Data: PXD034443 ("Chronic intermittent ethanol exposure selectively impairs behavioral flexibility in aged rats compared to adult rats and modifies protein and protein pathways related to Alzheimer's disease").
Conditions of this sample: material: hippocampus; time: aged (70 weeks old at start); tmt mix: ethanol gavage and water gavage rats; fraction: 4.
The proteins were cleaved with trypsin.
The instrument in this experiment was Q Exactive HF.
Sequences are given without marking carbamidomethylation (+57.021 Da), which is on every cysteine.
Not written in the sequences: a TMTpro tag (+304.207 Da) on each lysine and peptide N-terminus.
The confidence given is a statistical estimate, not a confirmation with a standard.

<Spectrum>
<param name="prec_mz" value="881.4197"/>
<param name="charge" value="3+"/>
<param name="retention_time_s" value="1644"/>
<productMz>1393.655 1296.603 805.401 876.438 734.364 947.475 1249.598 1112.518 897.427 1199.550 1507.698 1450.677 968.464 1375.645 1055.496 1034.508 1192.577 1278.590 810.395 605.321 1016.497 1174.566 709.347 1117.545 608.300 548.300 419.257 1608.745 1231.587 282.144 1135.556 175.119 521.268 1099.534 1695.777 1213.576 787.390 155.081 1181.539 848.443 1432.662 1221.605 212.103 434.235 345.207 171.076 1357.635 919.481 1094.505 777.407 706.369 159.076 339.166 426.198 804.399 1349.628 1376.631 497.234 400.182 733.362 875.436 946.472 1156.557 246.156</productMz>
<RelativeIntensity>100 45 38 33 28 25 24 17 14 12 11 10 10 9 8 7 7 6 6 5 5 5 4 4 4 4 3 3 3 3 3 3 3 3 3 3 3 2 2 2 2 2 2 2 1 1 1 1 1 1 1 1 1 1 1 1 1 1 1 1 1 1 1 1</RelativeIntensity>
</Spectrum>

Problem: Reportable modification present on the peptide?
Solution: No, there is none to report.

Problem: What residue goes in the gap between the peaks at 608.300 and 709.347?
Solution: For a gap of 101.047, the match is threonine (T), with residue mass 101.048.

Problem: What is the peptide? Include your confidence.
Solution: NEGEAAASTGGPPSGSASTTSSSTAR, confident, 99%

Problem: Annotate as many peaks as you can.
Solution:
155.081 → internal GP
159.076 → internal AS
175.119 → y1
212.103 → internal GGP
246.156 → y2
282.144 → internal PPS
339.166 → internal GPPS
400.182 → internal PSGSA
419.257 → b1
426.198 → internal PPSGS
434.235 → y4
497.234 → internal PPSGSA
521.268 → y5
548.300 → b2
605.321 → b3
608.300 → y6
706.369 → a4
709.347 → y7
734.364 → b4
777.407 → a5
787.390 → b5-18
805.401 → b5
810.395 → y8
848.443 → a6
876.438 → b6
897.427 → y9
919.481 → a7
947.475 → b7
968.464 → y10
1016.497 → b8-18
1034.508 → b8
1055.496 → y11
1094.505 → y12-18
1112.518 → y12
1117.545 → b9-18
1135.556 → b9
1174.566 → b10-18
1181.539 → y13-18
1192.577 → b10
1199.550 → y13
1221.605 → a11
1231.587 → b11-18
1249.598 → b11
1278.590 → y14-18
1296.603 → y14
1375.645 → y15-18
1376.631 → y15-17
1393.655 → y15
1432.662 → y16-18
1450.677 → y16
1507.698 → y17
1608.745 → y18
1695.777 → y19

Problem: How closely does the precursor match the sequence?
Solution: -0.6 ppm, based on a calculated m/z of 881.4202.